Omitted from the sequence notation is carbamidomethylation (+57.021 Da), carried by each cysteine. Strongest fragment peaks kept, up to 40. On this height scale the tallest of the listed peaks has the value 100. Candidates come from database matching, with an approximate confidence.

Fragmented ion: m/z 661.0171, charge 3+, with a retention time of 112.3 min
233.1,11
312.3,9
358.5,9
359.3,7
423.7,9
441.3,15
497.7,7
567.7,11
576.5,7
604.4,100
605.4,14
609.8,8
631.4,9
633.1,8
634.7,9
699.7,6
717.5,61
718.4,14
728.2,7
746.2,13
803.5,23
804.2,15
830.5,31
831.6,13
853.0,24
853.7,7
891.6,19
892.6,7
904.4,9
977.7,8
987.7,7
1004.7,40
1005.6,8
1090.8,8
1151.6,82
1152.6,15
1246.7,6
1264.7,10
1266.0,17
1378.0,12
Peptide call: (+27.99)-FTVDRPFLFLIYEHR
Estimated probability: 85%
Close rivals: anything else, 15%
Modifications: formylation on the N-terminus | Molecular formula: C96H137N23O23 | Error: +1.9 ppm | Protein: Heparin cofactor 2 (SERPIND1, P05546) | Residues: 469-483 | Protein's organism: Homo sapiens | Precursor neutral mass: 1980.029 Da
Ion assignments:
  312.3 y2
  441.3 y3
  497.7 y11(3+)
  576.5 b9(2+)
  604.4 y4
  605.4 y4+i
  633.1 b10(2+)
  717.5 y5
  718.4 y5+i
  746.2 y11(2+)
  803.5 y12(2+)
  830.5 y6
  831.6 y6+i
  853.0 y13(2+)
  891.6 b7
  892.6 b7+i
  904.4 b14(2+)
  977.7 y7
  987.7 b8-17
  1004.7 b8
  1005.6 b8+i
  1090.8 y8
  1151.6 b9
  1152.6 b9+i
  1246.7 b10-18
  1264.7 b10

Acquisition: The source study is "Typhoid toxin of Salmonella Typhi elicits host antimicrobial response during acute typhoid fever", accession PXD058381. Sample from Homo sapiens. The enzyme used for digestion was trypsin. Which instrument and fragmentation? LTQ Orbitrap Elite and CID. Fragment tolerance: 0.5 m/z.